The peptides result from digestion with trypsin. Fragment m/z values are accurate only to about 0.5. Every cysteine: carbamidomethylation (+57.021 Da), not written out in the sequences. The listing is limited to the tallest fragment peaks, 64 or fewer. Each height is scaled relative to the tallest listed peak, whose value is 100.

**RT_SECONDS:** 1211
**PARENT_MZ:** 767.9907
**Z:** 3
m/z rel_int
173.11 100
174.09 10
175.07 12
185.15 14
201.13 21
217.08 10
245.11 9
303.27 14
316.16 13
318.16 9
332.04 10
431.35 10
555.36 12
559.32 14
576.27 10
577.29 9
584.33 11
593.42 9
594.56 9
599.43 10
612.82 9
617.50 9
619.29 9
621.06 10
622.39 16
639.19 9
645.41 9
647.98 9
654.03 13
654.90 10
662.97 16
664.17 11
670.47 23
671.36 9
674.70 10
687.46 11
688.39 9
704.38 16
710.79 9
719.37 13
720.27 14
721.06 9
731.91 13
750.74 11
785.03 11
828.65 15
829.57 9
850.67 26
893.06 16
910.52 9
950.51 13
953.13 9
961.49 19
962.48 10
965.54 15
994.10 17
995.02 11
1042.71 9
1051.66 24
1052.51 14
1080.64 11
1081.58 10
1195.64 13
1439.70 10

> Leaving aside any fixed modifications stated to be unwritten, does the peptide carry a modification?
Nope.

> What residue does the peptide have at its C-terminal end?
Lysine, i.e. K.

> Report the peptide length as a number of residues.
19 residues in total.

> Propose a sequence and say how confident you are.
#1 SLDSDESEDEDDDYQQKRK | very high, 99%

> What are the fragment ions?
  173.11 a2
  201.13 b2
  303.27 y2
  316.16 b3
  431.35 y3
  559.32 y4
  619.29 a6
  662.97 y10++ or y16+++
  670.47 y5-NH3
  671.36 y5-NH3 13C
  687.46 y5
  720.27 y11++
  785.03 y12++
  828.65 y13++
  893.06 y14++
  950.51 y15++
  965.54 y7
  994.10 y16++
  1051.66 y17++
  1080.64 y8
  1195.64 y9
  1439.70 y11

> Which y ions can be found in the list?
y2, y3, y4, y5, y7, y8, y9, y11, y12, y13, y14, y15, y16 and y17.

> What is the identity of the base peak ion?
m/z 173.11: a2, the first 2 residues (SL), charge 1+, minus CO.